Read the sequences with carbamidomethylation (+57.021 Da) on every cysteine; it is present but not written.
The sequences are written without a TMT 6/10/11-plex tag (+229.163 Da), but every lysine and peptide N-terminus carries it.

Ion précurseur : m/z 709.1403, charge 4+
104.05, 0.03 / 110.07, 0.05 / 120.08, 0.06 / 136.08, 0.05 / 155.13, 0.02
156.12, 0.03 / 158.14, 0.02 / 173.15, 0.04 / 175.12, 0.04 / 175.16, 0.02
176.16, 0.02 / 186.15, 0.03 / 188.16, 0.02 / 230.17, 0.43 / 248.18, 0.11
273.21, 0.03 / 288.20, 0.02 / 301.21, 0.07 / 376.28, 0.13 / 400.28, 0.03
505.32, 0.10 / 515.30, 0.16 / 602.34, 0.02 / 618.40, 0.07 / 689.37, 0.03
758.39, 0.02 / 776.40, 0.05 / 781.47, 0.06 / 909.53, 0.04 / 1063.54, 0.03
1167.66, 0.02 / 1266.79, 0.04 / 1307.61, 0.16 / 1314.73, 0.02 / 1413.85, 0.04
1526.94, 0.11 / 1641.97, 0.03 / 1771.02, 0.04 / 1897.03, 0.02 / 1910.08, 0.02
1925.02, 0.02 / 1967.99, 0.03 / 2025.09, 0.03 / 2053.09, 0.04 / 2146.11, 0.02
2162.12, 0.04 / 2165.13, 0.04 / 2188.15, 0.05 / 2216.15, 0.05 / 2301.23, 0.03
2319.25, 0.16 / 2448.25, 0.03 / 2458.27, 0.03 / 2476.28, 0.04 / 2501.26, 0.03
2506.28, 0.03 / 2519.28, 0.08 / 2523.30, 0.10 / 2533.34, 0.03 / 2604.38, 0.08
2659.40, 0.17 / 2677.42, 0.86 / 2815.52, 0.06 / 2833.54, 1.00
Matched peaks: {"376.28": "y1 +K", "505.32": "y2 +E", "618.40": "y3 +I", "781.47": "y4 +Y", "909.53": "y5 +Q", "1266.79": "y6 +K", "1413.85": "y7 +F", "1526.94": "y8 +L", "1641.97": "y9 +D", "1771.02": "y10 +E", "2319.25": "y15", "2533.34": "y17 +VD", "301.21": "b1 +A", "400.28": "b2 +V", "515.30": "b3 +D", "602.34": "b4 +S", "689.37": "b5 +S", "776.40": "b6 +S", "1063.54": "b8 +MR", "1307.61": "b10 +ED", "1925.02": "b13 +LFK", "2053.09": "b14 +Q", "2216.15": "b15 +Y", "2458.27": "b17 +IE", "1910.08": "y11-NH3", "2301.23": "y15-H2O", "758.39": "b6-H2O", "273.21": "a1", "1897.03": "a13", "2025.09": "a14", "2188.15": "a15", "2833.54": "precursor", "104.05": "immonium M", "120.08": "immonium F", "136.08": "immonium Y", "230.17": "cleaved tag"}
Peptide call: AVDSSSMREDLFKQYIEK (99%)
Molecular formula: C117[13C]12H208N27[15N]3O38S; Precursor error: +0.7 ppm; Matched intensity: 61%; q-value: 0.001; Residues whose order the peaks leave open: M7-R8

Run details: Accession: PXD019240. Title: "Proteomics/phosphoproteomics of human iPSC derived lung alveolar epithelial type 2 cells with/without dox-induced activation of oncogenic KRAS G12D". The sample was sourced from Homo sapiens. The sample: strain: iPSC line with NKX2-1 GFP and SFTPC tdTomato reporters; material: iPSC-derived alveolar epithelial type 2 cells; genotype: doxycycline-inducible KRAS G12D in AAVS1; extract: whole proteome; tmt mix: doxycycline vs vehicle. The sample was digested using trypsin. Instrument of acquisition: Q Exactive HF-X. Peaks come from MaxQuant's processed lists, in which most multiply charged fragments are given as 1+.